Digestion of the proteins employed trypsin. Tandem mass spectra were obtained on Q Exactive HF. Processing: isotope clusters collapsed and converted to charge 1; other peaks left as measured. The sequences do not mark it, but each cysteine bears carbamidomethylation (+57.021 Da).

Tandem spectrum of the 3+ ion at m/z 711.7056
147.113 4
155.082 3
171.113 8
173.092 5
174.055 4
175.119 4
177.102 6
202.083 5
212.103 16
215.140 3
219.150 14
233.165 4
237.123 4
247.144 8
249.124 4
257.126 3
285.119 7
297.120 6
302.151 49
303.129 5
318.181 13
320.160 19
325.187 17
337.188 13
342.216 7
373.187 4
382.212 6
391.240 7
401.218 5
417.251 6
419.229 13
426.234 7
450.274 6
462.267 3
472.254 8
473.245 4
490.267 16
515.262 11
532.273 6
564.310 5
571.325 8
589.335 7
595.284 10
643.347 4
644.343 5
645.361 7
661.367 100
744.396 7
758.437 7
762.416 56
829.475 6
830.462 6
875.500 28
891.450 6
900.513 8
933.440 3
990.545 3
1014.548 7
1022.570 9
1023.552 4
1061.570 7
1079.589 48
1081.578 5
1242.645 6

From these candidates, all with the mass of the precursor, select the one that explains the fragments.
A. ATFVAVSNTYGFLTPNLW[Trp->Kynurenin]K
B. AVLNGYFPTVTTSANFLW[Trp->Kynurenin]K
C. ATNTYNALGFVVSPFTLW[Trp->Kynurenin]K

ATFVAVSNTYGFLTPNLW[Trp->Kynurenin]K (A).

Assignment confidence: 0.90
Peak identities: y1 = 147.113, b2-H2O = 155.082, VA internal = 171.113, b2 = 173.092, SN internal = 202.083, PN internal = 212.103, LT internal = 215.140, FV-CO internal = 219.150, FV internal = 247.144, TF internal = 249.124, SNT-H2O internal = 285.119, b3-H2O = 302.151, SNT internal = 303.129, FVA internal = 318.181, b3 = 320.160, PNL internal = 325.187, y2 = 337.188, b4-H2O = 401.218, FVAV internal = 417.251, b4 = 419.229, LTPN internal = 426.234, y3 = 450.274, b5-H2O = 472.254, b5 = 490.267, PNLW[Trp->Kynurenin] internal = 515.262, y4 = 564.310, b6-H2O = 571.325, b6 = 589.335, y5-NH3 = 644.343, y5 = 661.367, y6 = 762.416, y7 = 875.500, b9 = 891.450, y8 = 1022.570, y9-H2O = 1061.570, y9 = 1079.589, y10 = 1242.645